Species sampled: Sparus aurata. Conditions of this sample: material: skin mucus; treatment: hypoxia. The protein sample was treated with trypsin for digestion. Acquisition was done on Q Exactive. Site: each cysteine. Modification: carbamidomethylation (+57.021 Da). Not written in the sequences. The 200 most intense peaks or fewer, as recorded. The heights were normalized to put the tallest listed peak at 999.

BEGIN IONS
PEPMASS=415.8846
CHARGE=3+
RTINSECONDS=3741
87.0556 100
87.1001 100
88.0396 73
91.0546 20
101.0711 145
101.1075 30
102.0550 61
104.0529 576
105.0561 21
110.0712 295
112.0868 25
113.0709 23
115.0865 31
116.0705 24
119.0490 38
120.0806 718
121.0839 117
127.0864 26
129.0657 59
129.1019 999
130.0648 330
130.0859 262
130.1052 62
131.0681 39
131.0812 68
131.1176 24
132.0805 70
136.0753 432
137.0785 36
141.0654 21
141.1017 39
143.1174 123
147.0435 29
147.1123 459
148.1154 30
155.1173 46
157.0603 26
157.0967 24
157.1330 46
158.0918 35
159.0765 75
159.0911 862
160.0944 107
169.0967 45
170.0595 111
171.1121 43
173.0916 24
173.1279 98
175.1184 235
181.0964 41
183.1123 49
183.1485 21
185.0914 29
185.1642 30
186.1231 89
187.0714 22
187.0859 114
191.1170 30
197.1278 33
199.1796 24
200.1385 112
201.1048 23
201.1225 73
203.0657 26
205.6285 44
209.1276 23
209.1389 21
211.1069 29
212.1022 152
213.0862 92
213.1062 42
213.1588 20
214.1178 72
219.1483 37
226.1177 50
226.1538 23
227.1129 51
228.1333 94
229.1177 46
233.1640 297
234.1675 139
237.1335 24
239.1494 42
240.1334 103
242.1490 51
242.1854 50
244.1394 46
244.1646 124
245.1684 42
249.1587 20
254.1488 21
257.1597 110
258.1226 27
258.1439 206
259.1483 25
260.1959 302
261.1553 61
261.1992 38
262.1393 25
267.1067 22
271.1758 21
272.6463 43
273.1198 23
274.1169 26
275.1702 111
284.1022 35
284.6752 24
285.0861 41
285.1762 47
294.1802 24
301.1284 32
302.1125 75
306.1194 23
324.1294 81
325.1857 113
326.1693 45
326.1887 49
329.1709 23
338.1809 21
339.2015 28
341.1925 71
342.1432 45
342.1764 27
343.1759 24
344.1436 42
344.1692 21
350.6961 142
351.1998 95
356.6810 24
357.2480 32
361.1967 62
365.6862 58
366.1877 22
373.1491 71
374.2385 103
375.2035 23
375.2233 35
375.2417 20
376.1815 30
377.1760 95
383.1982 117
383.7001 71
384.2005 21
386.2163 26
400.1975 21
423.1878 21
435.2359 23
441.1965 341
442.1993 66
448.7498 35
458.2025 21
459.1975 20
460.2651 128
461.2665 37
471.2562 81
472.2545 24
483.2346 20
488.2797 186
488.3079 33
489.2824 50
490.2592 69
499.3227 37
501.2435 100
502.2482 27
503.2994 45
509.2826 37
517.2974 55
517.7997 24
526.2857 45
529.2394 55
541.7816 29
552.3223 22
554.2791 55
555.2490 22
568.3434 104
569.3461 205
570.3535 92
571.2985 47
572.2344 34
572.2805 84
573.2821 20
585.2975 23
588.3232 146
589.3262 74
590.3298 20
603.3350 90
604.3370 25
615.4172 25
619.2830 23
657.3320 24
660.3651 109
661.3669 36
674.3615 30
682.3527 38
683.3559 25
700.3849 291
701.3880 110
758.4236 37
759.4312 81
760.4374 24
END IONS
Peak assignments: 147.1123 y1+ | 275.1702 y2+ | 374.2385 y3+ | 488.2797 y4+ | 674.3615 y5+ | 200.1385 b2+ | 386.2163 b3+ | 501.2435 b4+ | 572.2805 b5+ | 129.1019 y1-H2O+ | 130.0859 y1-NH3+ | 257.1597 y2-H2O+ | 258.1439 y2-NH3+ | 471.2562 y4-NH3+ | 657.3320 y5-NH3+ | 329.1709 y5-NH3++ | 183.1123 b2-NH3+ | 483.2346 b4-H2O+ | 555.2490 b5-NH3+ | 342.1764 internal NVQ | 373.1491 internal WDA | 400.1975 internal WNV | 87.0556 Imm-N | 88.0396 Imm-D | 101.0711 Imm-Q | 101.1075 Imm-K | 159.0911 Imm-W | 130.1052 y1-H2O+ iso1 | 148.1154 y1+ iso1 | 160.0944 Imm-W iso1 | 259.1483 y2-NH3+ iso1 | 375.2417 y3+ iso1 | 489.2824 y4+ iso1 | 502.2482 b4+ iso1 | 573.2821 b5+ iso1
Leading candidate: AKWDAWNVQK
Confidence in the match: firm
Runners-up: none in contention
Modified residues: none
Chemical formula: C58H84N16O15
Precursor error: +1.4 ppm
Backbone bonds with an ion: 8 of 9
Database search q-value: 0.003
From protein: Diazepam binding inhibitor, acyl-CoA binding protein (LOC115576979, A0A671YYQ8)
Location: 53-62
Species: Sparus aurata